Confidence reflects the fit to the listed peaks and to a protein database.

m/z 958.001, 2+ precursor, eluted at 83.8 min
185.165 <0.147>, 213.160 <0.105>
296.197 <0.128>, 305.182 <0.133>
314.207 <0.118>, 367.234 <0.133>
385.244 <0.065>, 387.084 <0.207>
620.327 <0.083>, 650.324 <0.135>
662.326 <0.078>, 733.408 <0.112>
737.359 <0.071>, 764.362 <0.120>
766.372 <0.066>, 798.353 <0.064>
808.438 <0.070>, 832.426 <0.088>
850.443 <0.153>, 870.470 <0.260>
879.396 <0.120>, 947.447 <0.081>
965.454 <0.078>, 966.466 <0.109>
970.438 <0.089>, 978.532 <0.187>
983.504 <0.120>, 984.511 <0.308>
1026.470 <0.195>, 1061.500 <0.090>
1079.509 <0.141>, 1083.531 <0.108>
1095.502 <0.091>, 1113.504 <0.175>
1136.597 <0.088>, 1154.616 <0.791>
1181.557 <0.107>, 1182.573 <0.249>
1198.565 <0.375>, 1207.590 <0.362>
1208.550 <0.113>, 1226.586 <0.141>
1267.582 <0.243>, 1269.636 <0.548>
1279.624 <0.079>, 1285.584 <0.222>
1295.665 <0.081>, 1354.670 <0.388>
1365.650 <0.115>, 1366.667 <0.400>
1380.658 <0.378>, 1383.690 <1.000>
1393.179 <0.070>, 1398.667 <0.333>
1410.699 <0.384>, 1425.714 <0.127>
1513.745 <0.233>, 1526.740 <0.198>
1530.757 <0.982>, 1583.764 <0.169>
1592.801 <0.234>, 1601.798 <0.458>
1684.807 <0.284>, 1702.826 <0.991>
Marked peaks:
m/z 305.182: y3+
m/z 620.327: y6+
m/z 733.408: y7+
m/z 870.470: y8+
m/z 984.511: y9+
m/z 1154.616: y11+
m/z 1269.636: y12+
m/z 1383.690: y13+
m/z 1530.757: y14+
m/z 1601.798: y15+
m/z 1702.826: y16+
m/z 213.160: b2+
m/z 314.207: b3+
m/z 385.244: b4+
m/z 1295.665: b12+
m/z 1410.699: b13+
m/z 1136.597: y11-H2O+
m/z 1366.667: y13-NH3+
m/z 296.197: b3-H2O+
m/z 367.234: b4-H2O+
m/z 1592.801: b15-H2O+
m/z 185.165: a2+
Peptide: VITAFNDGLNHLDSLKGT, 99%
Modified residues: none
Calculated monoisotopic mass: 1913.9847 Da
Intensity explained: 53%
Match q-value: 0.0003
Precursor neutral mass: 1913.987 Da

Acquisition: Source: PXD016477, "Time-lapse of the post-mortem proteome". The specimen is from Mus musculus. Experimental condition: strain: CBB6F1; material: mandible (dentary); genotype: wild type; treatment: post-mortem at 21 °C; time: 24 h post-mortem. Proteolysis: trypsin. Mass spectrometer used: Q Exactive.